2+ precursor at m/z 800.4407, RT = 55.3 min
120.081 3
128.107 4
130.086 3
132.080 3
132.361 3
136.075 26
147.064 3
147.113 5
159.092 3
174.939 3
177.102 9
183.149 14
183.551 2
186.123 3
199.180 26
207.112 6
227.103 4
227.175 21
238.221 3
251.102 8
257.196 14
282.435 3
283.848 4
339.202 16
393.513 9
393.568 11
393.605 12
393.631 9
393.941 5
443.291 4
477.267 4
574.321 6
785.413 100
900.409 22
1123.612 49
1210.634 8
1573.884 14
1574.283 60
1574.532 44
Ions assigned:
y1+ +K	147.113
y7+	785.413
y10+ +PLQ	1123.612
y11+ +S	1210.634
b2+ +LL	227.175
b4+ +YS	477.267
b5+ +P	574.321
y1-NH3+	130.086
y2-H2O+	186.123
a2+	199.180
internal YS	251.102
internal PLQ	339.202
immonium Y	136.075
Top hit: LLYSPLQPNIEQGK
P(correct): 0.90
Also possible: n/a
Theoretical neutral mass: 1598.8668 Da
Precursor error: +0.0 ppm
Matched intensity: 50%
Bonds covered: 6 of 13
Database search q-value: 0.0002
Measured neutral mass: 1598.867 Da
Stretches of unproven order: L6-Q7, P8-G13

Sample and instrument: Species of origin: Schistosoma mansoni. Sample conditions: material: esophageal fragment of adult worm; time: adult, 45 days after mouse infection. Peptides were produced with trypsin as the protease. Spectrometer: Q Exactive HF.